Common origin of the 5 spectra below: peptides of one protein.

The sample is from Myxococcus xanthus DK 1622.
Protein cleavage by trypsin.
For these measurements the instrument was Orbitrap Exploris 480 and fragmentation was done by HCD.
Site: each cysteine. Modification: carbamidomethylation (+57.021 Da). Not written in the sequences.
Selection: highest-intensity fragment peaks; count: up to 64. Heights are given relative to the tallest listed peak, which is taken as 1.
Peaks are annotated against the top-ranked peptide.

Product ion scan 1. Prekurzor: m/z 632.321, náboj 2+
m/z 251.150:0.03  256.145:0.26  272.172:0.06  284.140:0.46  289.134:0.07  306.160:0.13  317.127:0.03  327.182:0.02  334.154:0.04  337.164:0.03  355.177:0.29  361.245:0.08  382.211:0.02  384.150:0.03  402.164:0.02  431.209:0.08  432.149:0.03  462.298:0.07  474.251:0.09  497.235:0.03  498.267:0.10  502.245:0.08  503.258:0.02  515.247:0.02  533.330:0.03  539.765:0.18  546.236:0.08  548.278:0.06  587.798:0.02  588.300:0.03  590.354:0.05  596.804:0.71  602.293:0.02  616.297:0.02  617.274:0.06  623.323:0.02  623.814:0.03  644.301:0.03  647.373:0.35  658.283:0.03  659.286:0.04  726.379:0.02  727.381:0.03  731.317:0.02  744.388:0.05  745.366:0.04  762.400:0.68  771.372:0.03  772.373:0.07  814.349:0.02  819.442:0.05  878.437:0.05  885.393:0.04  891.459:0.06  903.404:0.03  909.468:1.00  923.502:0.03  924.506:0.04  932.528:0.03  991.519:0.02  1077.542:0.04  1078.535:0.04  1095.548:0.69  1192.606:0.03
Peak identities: y3 (361.245), y4 (462.298), y5 (533.330), y6 (590.354), y7 (647.373), y8 (762.400), y9 (909.468), y10 (1095.548), y10++ (548.278), y11 (1192.606), y11++ (596.804), b3 (355.177), b4 (502.245), b5 (617.274), b7 (731.317), b9 (903.404), y8-H2O (744.388), y9-H2O (891.459), y10-H2O (1077.542), y10-NH3++ (539.765), y11-H2O++ (587.798), b3-H2O (337.164), b9-H2O (885.393), a3 (327.182), a4 (474.251), p-H2O++ (623.323), p-NH3++ (623.814), internal PW-CO (256.145), internal PW (284.140), internal WF-CO (306.160), internal WF (334.154), internal PWF (431.209), internal PWFD (546.236), y11-H2O++ 13C (588.300)
Possible sequences: {"APWFDGGATLTK": 0.99}
Likely interfering peptide: IHYEDIPTPVLDPEPR, charge 3, m/z 630.99; its peaks: b2 (251.150), y2 (272.172), y4 (498.267), b5 (658.283), y6 (726.379), b6 (771.372)

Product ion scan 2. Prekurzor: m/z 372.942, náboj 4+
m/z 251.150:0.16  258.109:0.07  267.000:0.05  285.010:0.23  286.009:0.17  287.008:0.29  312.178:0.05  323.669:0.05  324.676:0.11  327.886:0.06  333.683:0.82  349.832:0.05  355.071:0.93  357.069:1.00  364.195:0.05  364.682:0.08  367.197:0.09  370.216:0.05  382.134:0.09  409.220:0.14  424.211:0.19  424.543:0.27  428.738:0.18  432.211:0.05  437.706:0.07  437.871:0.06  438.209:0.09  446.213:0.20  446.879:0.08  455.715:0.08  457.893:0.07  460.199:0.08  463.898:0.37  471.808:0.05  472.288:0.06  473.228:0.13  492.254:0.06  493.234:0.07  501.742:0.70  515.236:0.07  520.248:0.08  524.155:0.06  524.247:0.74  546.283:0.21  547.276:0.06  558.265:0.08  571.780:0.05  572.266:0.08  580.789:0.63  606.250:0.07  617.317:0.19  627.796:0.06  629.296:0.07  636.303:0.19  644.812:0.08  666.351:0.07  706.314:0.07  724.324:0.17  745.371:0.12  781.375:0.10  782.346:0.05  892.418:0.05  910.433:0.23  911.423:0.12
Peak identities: y5 (666.351), y5++ (333.683), y6 (781.375), y7 (910.433), y7++ (455.715), y8++ (524.247), y8+++ (349.832), y9++ (580.789), y10++ (644.812), y11+++ (463.898), y5-H2O++ (324.676), y7-H2O (892.418), y8-H2O++ (515.236), y9-H2O++ (571.780), y9-NH3++ (572.266), y10-NH3++ (636.303), internal HED (382.134), internal ERAY (520.248)
Possible sequences: {"VTQLHEDERAYK": 0.99}

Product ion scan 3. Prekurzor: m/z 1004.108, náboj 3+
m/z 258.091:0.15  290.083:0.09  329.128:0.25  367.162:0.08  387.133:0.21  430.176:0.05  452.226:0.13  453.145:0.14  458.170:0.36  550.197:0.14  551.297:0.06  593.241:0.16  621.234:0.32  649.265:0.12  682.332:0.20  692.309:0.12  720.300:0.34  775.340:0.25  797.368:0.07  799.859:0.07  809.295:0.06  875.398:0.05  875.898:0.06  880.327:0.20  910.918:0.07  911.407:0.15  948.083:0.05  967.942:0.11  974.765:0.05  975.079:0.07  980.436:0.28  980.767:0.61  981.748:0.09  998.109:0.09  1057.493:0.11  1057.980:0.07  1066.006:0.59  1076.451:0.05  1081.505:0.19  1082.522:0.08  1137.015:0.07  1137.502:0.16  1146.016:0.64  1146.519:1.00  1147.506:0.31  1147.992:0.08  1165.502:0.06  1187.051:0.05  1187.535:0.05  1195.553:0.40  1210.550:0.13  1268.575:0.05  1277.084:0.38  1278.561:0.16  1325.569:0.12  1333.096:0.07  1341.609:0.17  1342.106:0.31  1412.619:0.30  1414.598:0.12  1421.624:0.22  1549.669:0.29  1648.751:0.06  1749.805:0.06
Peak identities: y3 (452.226), y4 (551.297), y5 (682.332), y6 (797.368), y7 (911.407), y9 (1081.505), y10 (1210.550), y11 (1325.569), y12 (1412.619), y13 (1549.669), y13++ (775.340), y14 (1648.751), y15 (1749.805), y15++ (875.398), y16++ (910.918), y17++ (967.942), y19++ (1066.006), y20++ (1146.016), y21++ (1195.553), y22++ (1277.084), y23++ (1341.609), y24++ (1421.624), y24+++ (948.083), y25+++ (980.436), b3 (329.128), b4 (458.170), b5 (621.234), b6 (720.300), b7 (880.327), b9 (1076.451), b14++ (799.859), y19-NH3++ (1057.493), y20-H2O++ (1137.015), y20-NH3++ (1137.502), y21-NH3++ (1187.051), y22-NH3++ (1268.575), y23-NH3++ (1333.096), a4 (430.176), a5 (593.241), a6 (692.309), p-H2O+++ (998.109), internal PC (258.091), internal CE (290.083), internal PCE (387.133), internal CEY (453.145), internal PCEY (550.197), internal PCEYV (649.265), internal PCEYVC (809.295), y15++ 13C (875.898), y25+++ 13C (980.767), y20++ 13C (1146.519), y23++ 13C (1342.106)
Possible sequences: {"APCEYVCPVNATVHSDEGLNDMVYNR": 0.99}

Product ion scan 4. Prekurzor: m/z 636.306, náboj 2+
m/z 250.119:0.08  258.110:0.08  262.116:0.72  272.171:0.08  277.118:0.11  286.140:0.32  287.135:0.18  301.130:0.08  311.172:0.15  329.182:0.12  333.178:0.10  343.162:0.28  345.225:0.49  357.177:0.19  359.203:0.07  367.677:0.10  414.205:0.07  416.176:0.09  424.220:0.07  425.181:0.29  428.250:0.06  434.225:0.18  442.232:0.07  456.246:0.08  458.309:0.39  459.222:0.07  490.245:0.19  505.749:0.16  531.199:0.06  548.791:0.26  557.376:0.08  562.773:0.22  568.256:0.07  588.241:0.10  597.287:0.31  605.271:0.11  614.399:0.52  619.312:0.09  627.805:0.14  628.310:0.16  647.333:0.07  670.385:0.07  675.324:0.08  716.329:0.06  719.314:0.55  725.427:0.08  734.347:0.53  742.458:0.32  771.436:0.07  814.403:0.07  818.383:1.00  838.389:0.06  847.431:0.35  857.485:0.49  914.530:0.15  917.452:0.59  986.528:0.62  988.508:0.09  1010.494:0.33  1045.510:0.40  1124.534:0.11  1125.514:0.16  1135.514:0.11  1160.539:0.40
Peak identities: y3 (333.178), y4 (434.225), y5 (597.287), y6 (734.347), y6++ (367.677), y7 (847.431), y7++ (424.220), y8 (1010.494), y9 (1124.534), y9++ (562.773), b2 (262.116), b3 (425.181), b5 (675.324), b6 (838.389), y6-H2O (716.329), a5 (647.333)
Possible sequences: {"FNYLHYTADK": 0.99}
Likely interfering peptide: TGQEDQGVIGLR, charge 2, m/z 636.83; its peaks: b3 (287.135), y3 (345.225), b4 (416.176), y4 (458.309), y5 (557.376), y6 (614.399), y7 (742.458), y8 (857.485), y9 (986.528)

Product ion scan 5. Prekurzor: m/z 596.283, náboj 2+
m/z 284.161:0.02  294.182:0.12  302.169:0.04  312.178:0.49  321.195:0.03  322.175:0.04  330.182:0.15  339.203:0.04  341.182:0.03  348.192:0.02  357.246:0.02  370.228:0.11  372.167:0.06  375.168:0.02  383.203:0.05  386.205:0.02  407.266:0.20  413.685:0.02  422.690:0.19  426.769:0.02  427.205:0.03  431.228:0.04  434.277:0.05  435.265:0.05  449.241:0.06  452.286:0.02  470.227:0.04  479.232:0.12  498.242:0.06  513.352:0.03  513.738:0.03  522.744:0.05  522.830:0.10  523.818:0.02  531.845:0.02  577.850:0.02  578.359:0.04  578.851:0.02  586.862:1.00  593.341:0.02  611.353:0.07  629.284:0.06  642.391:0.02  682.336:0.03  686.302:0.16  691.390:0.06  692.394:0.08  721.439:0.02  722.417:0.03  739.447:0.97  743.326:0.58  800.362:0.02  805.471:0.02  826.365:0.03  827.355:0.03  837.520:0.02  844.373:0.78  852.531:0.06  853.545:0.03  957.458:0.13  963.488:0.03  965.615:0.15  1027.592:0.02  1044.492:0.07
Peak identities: y2 (312.178), y3 (427.205), y4 (498.242), y5 (629.284), y6 (686.302), y7 (743.326), y7++ (372.167), y8 (844.373), y8++ (422.690), y9 (957.458), y9++ (479.232), y10 (1044.492), y10++ (522.744), b3 (348.192), b4 (449.241), y8-H2O (826.365), y8-NH3 (827.355), y8-H2O++ (413.685), y9-H2O++ (470.227), y10-H2O++ (513.738), b3-H2O (330.182), b4-H2O (431.228), internal SIT-H2O (284.161), internal SIT (302.169)
Possible sequences: {"FSITGGMADHR": 0.99}
Likely interfering peptide: QPLIPERPIK, charge 2, m/z 595.87; its peaks: b3 (339.203), b4 (452.286), y4 (513.352), y5 (642.391), y6 (739.447), y7 (852.531), y8 (965.615)

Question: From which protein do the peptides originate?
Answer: Molybdopterin oxidoreductase, iron-sulfur binding subunit (MXAN_6079, Q1CZF9).

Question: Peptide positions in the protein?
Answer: FSITGGMADHR (331-341), APWFDGGATLTK (736-747), APCEYVCPVNATVHSDEGLNDMVYNR (890-915), FNYLHYTADK (933-942), VTQLHEDERAYK (1016-1027).

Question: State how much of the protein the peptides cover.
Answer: 7% coverage, from 71 of 1064 residues.